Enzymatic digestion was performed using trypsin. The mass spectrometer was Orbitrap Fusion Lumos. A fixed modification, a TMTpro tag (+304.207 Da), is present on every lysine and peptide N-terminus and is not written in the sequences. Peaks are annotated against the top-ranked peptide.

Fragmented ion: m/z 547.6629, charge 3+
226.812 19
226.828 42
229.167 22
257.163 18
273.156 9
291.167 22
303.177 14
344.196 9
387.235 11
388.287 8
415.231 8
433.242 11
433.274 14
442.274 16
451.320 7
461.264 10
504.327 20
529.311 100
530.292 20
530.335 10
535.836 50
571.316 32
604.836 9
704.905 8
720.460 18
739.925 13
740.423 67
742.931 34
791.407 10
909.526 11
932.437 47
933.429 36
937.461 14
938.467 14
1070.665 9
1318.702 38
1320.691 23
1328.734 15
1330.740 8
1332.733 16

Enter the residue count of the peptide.
Residues: 9.

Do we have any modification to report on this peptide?
No.

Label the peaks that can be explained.
y_1 +K at 451.320; y_4 +PAT at 720.460; y_7 +PPR at 1070.665; y_7²⁺ at 535.836; b_1 +H at 442.274; b_2 +E at 571.316; b_5²⁺ +PPR at 461.264

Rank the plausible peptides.
1) HEPPRPATK: highly likely